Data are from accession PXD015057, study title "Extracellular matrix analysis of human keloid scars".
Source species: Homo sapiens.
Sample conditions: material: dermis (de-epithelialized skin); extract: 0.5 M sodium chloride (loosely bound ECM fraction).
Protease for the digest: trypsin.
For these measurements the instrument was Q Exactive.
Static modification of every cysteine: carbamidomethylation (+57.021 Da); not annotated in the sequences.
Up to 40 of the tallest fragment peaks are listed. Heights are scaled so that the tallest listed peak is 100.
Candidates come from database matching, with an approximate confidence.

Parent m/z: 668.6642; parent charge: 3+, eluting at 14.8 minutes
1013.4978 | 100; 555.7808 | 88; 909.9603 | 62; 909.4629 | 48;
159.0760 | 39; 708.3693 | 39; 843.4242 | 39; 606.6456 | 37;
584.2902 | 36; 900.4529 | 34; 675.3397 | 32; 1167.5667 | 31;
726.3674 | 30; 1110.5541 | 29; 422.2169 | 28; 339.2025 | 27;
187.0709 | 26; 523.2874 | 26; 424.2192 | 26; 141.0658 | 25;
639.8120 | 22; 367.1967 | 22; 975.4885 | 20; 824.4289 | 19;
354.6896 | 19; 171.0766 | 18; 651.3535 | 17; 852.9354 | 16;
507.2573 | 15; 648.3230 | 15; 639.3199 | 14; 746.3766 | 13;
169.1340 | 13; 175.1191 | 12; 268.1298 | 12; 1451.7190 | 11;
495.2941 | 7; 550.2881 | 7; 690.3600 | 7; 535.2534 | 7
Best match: GEP(+15.99)GPVGVQGPP(+15.99)GPAGEEGKR
Match confidence: more likely than not, 75%
Not ruled out: none of these, less likely, 25%
Precursor neutral mass: 2002.971 Da
Peak identities: 159.08 = a2, 171.08 = int(P(+15.99)G), 175.12 = y1, 187.07 = b2, 268.13 = int(P(+15.99)GP), 367.20 = int(P(+15.99)GPV), 422.22 = y8++, 424.22 = int(P(+15.99)GPVG), 507.26 = y10++, 523.29 = int(P(+15.99)GPVGV), 535.25 = b6-H2O, 555.78 = y11++, 584.29 = y12++, 606.65 = y19+++, 639.32 = y13-H2O++, 639.81 = y13-NH3++, 648.32 = y13++, 675.34 = y6, 726.37 = y15++, 746.38 = y7, 824.43 = y17++, 843.42 = y8, 852.94 = y18++, 900.45 = y9, 909.46 = y19++, 909.96 = y19++ M+1, 1013.50 = y10, 1110.55 = y11, 1167.57 = y12, 1451.72 = y15